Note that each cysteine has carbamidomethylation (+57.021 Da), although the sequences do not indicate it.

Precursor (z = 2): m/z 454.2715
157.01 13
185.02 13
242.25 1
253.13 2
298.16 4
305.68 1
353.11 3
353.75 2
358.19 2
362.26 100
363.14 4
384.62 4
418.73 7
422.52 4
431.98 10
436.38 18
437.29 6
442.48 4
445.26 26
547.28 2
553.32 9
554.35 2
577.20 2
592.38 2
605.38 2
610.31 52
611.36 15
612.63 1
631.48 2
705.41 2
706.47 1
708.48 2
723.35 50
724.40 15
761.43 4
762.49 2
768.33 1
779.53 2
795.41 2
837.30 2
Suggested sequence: AILGSYRK
Certainty: 99%
PTMs: none
Calculated monoisotopic mass: 906.5287 Da
Mass error: -0.3 ppm
Intensity explained: 78%
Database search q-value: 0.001
Source protein: Protein capicua homolog (CIC, Q96RK0)
Organism: Homo sapiens
Residues the ladder does not order: S5-R7
Interpreted peaks:
y6^2	362.26
y5	610.31
y6	723.35
precursor-H2O^2	445.26
y6+i	724.40
y5+i	611.36
a2	157.01
b2	185.02
y4	553.32
y7^2	418.73
b3	298.16
b7	761.43
y4+i	554.35

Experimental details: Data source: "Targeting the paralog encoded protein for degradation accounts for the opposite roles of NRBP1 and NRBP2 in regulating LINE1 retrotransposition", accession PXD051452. Derived from Homo sapiens. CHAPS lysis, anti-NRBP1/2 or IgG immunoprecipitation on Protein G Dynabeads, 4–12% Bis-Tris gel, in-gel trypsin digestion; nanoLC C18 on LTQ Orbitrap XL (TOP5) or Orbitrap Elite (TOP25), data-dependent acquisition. Experimental condition: strain: MCF-7; material: cells; extract: immunoprecipitate, in-gel trypsin digest. Enzyme used for proteolysis: trypsin. Low-resolution MS/MS; allow 0.5 m/z on fragment masses.